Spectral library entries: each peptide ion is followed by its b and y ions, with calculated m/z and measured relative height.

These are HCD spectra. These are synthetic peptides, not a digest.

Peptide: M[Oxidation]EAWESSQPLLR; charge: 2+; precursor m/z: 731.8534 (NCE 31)
175.12 -- 0.28 (y1)
277.09 -- 0.73 (b2)
288.20 -- 0.12 (y2)
348.12 -- 1.00 (b3)
401.29 -- 0.02 (y3)
498.34 -- 0.52 (y4)
534.20 -- 0.09 (b4)
558.30 -- 0.02 (y9^2+)
626.40 -- 0.14 (y5)
663.24 -- 0.05 (b5)
713.43 -- 0.34 (y6)
800.46 -- 0.87 (y7)
929.51 -- 0.84 (y8)
1115.58 -- 0.85 (y9)
1186.62 -- 0.47 (y10)
1315.66 -- 0.04 (y11)

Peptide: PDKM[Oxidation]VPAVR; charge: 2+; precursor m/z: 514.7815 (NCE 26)
175.12 -- 0.17 (y1)
213.09 -- 0.14 (b2)
274.19 -- 0.02 (y2)
341.18 -- 0.30 (b3)
408.74 -- 1.00 (y7^2+)
442.28 -- 0.84 (y4)
466.26 -- 0.50 (y8^2+)
488.22 -- 0.11 (b4)
541.35 -- 0.37 (y5)
587.29 -- 0.27 (b5)
688.38 -- 0.59 (y6)
816.48 -- 0.18 (y7)
854.44 -- 0.07 (b8)
931.50 -- 0.14 (y8)

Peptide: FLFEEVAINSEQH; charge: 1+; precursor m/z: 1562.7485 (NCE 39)
156.08 -- 1.00 (y1)
261.16 -- 0.81 (b2)
284.14 -- 0.13 (y2)
408.23 -- 0.21 (b3)
500.21 -- 0.15 (y4)
537.27 -- 0.13 (b4)
614.25 -- 0.19 (y5)
666.31 -- 0.19 (b5)
765.38 -- 0.07 (b6)
798.37 -- 0.08 (y7)

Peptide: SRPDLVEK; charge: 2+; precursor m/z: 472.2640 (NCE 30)
147.11 -- 0.62 (y1)
244.14 -- 0.11 (b2)
276.16 -- 0.32 (y2)
285.16 -- 0.02 (b5^2+)
334.69 -- 0.03 (b6^2+)
350.70 -- 0.03 (y6^2+)
375.22 -- 0.07 (y3)
399.21 -- 0.02 (b7^2+)
428.75 -- 0.01 (y7^2+)
456.22 -- 0.51 (b4)
488.31 -- 0.13 (y4)
569.30 -- 0.92 (b5)
668.37 -- 1.00 (b6)
700.39 -- 0.18 (y6)
797.42 -- 0.72 (b7)

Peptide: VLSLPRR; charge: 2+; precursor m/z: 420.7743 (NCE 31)
175.12 -- 0.82 (y1)
213.16 -- 0.55 (b2)
271.18 -- 0.14 (y4^2+)
300.19 -- 0.30 (b3)
314.70 -- 0.31 (y5^2+)
331.22 -- 0.02 (y2)
371.24 -- 0.89 (y6^2+)
413.28 -- 0.01 (b4)
428.27 -- 0.60 (y3)
541.36 -- 0.11 (y4)
628.39 -- 1.00 (y5)
666.43 -- 0.13 (b6)
741.47 -- 0.23 (y6)